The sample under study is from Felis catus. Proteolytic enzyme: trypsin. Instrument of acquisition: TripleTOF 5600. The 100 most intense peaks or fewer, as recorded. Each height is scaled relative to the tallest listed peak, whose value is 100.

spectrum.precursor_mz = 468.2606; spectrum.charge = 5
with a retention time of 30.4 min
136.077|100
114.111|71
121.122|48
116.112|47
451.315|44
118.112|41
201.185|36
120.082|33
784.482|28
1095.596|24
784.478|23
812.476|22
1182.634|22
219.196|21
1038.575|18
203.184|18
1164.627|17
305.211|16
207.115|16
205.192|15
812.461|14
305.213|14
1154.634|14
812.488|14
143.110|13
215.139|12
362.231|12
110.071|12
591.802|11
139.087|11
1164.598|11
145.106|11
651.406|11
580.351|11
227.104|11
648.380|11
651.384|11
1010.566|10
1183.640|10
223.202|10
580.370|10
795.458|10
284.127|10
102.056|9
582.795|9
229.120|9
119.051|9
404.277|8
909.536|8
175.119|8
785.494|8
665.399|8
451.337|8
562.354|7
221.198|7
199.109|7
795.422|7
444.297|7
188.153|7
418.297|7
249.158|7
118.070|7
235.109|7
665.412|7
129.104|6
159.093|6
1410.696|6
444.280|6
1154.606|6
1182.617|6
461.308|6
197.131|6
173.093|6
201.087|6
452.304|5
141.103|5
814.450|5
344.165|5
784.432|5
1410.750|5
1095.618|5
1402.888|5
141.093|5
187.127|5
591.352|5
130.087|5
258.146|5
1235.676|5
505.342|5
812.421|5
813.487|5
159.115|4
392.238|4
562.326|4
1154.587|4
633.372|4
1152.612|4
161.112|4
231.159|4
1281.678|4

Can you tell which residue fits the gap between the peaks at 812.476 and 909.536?
That is a gap of 97.060, so it matches proline (P) (residue mass 97.053).

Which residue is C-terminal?
Lysine (K).

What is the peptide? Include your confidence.
(+304.21)-RFGFPEGSVELYAEK(+304.21)
Match confidence: confident
Could also be: nothing close

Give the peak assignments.
136.077 [imm Y], 114.111 [reporter ion], 121.122 [reporter ion], 116.112 [reporter ion], 451.315 [y1], 118.112 [reporter ion], 1095.596 [b7], 784.478 [a4], 812.476 [b4], 1038.575 [b6], 305.211 [tag ion], 591.802 [b8^2], 1164.598 [b8-H2O], 651.406 [y3], 648.380 [b3-NH3], 1010.566 [a6], 580.370 [y2], 795.458 [b4-NH3], 582.795 [b8-H2O^2], 909.536 [b5], 665.399 [b3], 562.354 [y2-H2O], 1182.617 [b8], 461.308 [b1], 814.450 [y4], 1410.750 [b10], 591.352 [b2-NH3], 231.159 [b1^2], 1281.678 [b9]

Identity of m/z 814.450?
At m/z 814.450: y4, corresponding to the last 4 residues (YAEK), charge 1+.